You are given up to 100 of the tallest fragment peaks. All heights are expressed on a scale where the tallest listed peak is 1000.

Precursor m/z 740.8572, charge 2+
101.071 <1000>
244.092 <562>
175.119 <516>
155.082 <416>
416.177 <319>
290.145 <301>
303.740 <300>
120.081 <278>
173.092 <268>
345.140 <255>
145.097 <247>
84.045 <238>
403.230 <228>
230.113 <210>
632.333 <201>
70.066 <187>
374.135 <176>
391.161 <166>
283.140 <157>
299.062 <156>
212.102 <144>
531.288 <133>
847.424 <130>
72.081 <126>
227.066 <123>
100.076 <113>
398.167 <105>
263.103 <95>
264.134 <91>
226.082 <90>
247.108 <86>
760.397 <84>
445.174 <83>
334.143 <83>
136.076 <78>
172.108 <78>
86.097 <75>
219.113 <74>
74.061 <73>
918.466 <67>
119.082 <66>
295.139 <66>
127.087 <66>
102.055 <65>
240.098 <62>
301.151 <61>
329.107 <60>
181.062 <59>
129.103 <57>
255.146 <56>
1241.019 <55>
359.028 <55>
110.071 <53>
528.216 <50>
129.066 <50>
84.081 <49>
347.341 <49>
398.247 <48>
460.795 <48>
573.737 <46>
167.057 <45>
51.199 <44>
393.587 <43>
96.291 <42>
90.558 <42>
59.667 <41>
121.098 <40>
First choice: ATQDFASQTQIDR (99%)
Formula: C61H97N19O24 | Precursor mass error: +3.0 ppm | Intensity explained: 56% | Cleavages seen: 11 of 12 | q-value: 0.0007 | Observed mass: 1479.700 Da | Termini: one end was not made by the enzyme
Identified fragments:
immonium T	74.061
immonium Q-NH3	84.045
immonium L/I	86.097
immonium Q	101.071
immonium F	120.081
a2	145.097
b2-H2O	155.082
b2	173.092
y1	175.119
b3-H2O	283.140
y2	290.145
b3	301.151
TQD internal	345.140
QDF internal	391.161
b4-H2O	398.167
y3	403.230
b4	416.177
y4	531.288
y5	632.333
y6	760.397
y7	847.424
y8	918.466

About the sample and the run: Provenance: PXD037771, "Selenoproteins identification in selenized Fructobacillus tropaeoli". In terms of species, the sample is from Fructobacillus tropaeoli. The sample: strain: CRL 2034; material: cell-free extract; medium: MRSf; time: 24 h growth; extract: size-exclusion chromatography selenium peak fraction, trypsin digest. The peptides come from proteins digested with trypsin. The fragmentation method was HCD, and the measurements were made on Q Exactive HF.